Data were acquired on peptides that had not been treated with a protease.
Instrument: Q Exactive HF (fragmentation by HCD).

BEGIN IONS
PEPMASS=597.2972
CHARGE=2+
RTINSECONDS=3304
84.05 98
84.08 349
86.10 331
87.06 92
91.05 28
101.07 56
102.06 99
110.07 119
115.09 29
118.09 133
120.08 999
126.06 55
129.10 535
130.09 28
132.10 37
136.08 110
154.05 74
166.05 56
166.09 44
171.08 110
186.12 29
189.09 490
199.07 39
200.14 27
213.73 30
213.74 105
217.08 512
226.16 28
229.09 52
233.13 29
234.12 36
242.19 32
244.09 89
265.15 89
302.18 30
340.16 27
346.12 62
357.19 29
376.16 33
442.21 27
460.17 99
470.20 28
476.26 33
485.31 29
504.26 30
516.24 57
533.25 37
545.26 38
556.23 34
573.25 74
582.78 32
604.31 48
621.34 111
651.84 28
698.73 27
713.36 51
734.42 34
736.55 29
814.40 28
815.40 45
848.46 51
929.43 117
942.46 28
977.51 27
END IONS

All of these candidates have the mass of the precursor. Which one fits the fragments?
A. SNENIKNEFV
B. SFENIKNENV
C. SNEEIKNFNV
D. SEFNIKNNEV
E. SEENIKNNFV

Answer: E

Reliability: 0.99
Marked peaks:
y1 118.09
y2 265.15
y5 621.34
y6 734.42
y7 848.46
y8 977.51
b2 217.08
b3 346.12
b4 460.17
b5 573.25
b7 815.40
b8 929.43
y5-NH3 604.31
y9-NH3++ 545.26
b2-H2O 199.07
b5-NH3 556.23
a2 189.09
internal NN 229.09
internal IK 242.19
internal EN 244.09
internal NNF 376.16
internal KNNF 504.26
imm E-H2O 84.05
imm K-NH3 84.08
imm L/I 86.10
imm N 87.06
imm E 102.06
imm F 120.08